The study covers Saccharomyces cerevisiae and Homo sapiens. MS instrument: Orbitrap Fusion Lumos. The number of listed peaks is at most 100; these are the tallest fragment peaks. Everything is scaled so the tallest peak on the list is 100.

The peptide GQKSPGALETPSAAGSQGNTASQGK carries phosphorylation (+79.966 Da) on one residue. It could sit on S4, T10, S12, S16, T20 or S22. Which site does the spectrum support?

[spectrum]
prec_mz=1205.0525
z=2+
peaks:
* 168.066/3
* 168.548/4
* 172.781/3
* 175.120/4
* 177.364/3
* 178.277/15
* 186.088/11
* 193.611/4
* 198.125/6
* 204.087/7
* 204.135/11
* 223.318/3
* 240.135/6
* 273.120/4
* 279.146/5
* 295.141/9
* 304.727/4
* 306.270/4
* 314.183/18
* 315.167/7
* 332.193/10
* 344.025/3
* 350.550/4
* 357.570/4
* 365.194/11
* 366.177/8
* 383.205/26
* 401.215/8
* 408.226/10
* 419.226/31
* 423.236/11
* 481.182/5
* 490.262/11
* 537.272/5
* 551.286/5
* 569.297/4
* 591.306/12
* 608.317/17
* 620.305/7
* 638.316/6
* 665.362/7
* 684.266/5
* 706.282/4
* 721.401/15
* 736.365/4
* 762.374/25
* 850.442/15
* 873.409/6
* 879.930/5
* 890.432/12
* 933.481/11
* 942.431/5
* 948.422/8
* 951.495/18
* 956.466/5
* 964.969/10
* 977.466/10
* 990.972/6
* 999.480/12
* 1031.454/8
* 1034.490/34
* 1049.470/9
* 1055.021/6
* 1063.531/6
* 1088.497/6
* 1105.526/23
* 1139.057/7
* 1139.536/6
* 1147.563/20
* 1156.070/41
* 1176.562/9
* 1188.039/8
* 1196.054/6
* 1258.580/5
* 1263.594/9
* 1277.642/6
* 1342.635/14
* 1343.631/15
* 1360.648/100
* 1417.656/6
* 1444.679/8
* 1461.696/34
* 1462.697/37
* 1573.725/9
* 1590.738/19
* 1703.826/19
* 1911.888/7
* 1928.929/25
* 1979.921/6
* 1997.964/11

Judged by y16 at 1461.696, y18 at 1703.826 and y21 at 1928.929, the fit is to S4 and not to T10. The observation of y15 at 1360.648, y16 at 1461.696 and y21 at 1928.929 is consistent with S4 and inconsistent with S12. It is S4, and not S16, that fits y11 at 1034.490, y15 at 1360.648 and y16 at 1461.696. Answer: S4 (GQKS[Phospho]PGALETPSAAGSQGNTASQGK).

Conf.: 0.99
Annotated peaks: 1360.648: y15; 1156.070: precursor-H3PO4(2+); 1462.697: y16 M+1; 1461.696: y16; 1034.490: y11; 419.226: y4; 383.205: b4-H3PO4; 1928.929: y21; 762.374: y8; 1105.526: y12; 1703.826: y18; 1590.738: y17; 314.183: b3; 951.495: b10-H3PO4; 608.317: b7-H3PO4; 1343.631: y15-NH3; 721.401: b8-H3PO4; 850.442: b9-H3PO4; 1342.635: y15-H2O; 591.306: y6; 999.480: y22-H3PO4(2+); 890.432: y9; 204.135: y2; 186.088: b2; 490.262: y5; 1997.964: y22-H3PO4; 964.969: y21(2+); 977.466: y10; 332.193: y3; 1573.725: y17-NH3; 1176.562: y13; 1049.470: b10; 1263.594: y14; 948.422: b9; 401.215: y4-H2O; 1444.679: y16-NH3; 1031.454: b10-H2O; 315.167: y3-NH3; 1196.054: precursor-H2O(2+); 1277.642: b14-H3PO4; 873.409: y9-NH3; 1088.497: y12-NH3; 1063.531: y23-H3PO4(2+); 481.182: b4; 273.120: GSQ internal; 569.297: PGALET internal